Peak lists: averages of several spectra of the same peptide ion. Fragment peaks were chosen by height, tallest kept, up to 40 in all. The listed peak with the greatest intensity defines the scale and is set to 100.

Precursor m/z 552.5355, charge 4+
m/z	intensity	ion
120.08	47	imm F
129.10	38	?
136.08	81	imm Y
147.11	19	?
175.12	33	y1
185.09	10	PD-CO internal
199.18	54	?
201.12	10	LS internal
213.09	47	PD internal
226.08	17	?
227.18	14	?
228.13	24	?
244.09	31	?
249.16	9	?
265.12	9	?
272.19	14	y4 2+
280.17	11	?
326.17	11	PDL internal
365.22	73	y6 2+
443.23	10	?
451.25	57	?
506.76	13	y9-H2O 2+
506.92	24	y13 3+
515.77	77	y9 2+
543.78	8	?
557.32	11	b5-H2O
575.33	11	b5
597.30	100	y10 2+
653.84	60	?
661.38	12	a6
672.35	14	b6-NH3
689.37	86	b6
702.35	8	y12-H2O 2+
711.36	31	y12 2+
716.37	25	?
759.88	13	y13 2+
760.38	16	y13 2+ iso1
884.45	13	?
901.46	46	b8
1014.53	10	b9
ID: FRALSNPDLYEGDGELRVR (prob. 99%)
Modified residues: none
Formula: C96H151N29O31
Theoretical neutral mass: 2206.1131 Da
Bonds covered: 9 of 18
From protein: Chaperone protein HtpG (htpG, P0A6Z3)
Residues: 48-66
Organism: Escherichia coli
Stretches of unproven order: F1-S5, E11-D13, G14-E15, L16-V18

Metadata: This one is from Escherichia coli. Precursor fragmentation: HCD.